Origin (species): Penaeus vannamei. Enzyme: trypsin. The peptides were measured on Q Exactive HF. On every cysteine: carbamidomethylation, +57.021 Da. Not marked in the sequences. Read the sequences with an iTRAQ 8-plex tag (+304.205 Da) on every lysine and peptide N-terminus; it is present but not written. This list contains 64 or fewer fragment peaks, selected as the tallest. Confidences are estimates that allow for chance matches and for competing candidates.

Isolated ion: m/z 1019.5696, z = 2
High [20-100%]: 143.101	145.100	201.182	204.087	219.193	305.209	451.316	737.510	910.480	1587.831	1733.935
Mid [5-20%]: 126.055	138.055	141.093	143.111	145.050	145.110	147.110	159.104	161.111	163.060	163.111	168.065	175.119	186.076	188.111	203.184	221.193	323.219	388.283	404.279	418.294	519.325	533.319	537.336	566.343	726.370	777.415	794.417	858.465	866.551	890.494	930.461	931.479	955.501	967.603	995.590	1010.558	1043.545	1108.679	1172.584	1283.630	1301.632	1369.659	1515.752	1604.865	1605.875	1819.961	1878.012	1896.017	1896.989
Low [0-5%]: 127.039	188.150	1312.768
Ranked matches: {"KEEIGFCDK": "confident"}
Modified residues: only the fixed ones
Formula: C69[13C]21H148N21[15N]3O26S
Calculated mass: 2037.1333 Da
Share of listed intensity explained: 30%
Cleavages seen: 7 of 8
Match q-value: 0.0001
Protein match: T-complex protein 1 subunit theta (C7M84_009137, A0A3R7QPD2)
Position in protein: 341-349
Precursor neutral mass: 2037.125 Da
Fragment assignments:
305.209 → intact tag
451.316 → y_1
566.343 → y_2
726.370 → y_3
737.510 → b_1
794.417 → b_8(2+)
866.551 → b_2
930.461 → y_5
967.603 → a_3
995.590 → b_3
1010.558 → precursor-18(2+)
1043.545 → y_6
1108.679 → b_4
1172.584 → y_7
1283.630 → y_8-18
1301.632 → y_8
1312.768 → b_6
1587.831 → b_8